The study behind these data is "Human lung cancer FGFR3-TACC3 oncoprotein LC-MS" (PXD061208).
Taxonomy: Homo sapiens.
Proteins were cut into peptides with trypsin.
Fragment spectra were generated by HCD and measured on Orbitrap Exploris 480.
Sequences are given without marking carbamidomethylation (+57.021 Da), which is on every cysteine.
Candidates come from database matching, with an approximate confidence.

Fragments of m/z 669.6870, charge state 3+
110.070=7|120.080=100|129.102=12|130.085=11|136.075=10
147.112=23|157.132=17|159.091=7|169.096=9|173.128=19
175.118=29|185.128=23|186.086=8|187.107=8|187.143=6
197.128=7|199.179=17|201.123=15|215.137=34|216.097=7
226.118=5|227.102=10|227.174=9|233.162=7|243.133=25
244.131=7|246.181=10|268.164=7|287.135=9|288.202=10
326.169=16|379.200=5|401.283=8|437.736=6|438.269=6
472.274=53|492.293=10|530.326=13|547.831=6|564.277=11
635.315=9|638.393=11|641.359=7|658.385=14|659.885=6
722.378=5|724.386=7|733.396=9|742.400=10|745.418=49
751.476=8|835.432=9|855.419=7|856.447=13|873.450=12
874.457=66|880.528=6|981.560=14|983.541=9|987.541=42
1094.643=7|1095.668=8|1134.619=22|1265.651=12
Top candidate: IAATVTGQMFLESQELLR - very high, 99%
PTMs: none
Precursor error: -5.7 ppm
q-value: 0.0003
From protein: DNA excision repair protein ERCC-5 (ERCC5, P28715)
Residues: 760-777
Species: Homo sapiens
Measured neutral mass: 2006.039 Da
Residues whose order the peaks leave open: I1-A2, A3-Q8
Identified fragments:
175.118,y1
288.202,y2
401.283,y3
530.326,y4
658.385,y5
745.418,y6
874.457,y7
437.736,y7^2+
987.541,y8
1134.619,y9
1265.651,y10
185.128,b2
742.400,b8
873.450,b9
641.359,y5-NH3
856.447,y7-H2O
438.269,b5-H2O
724.386,b8-H2O
157.132,a2
173.128,int(TV-CO)
186.086,int(GQ)
199.179,int(LL-CO)
201.123,int(TV)
215.137,int(LE-CO)
216.097,int(SQ)
227.174,int(LL)
243.133,int(LE)
287.135,int(TGQ)
120.080,F immonium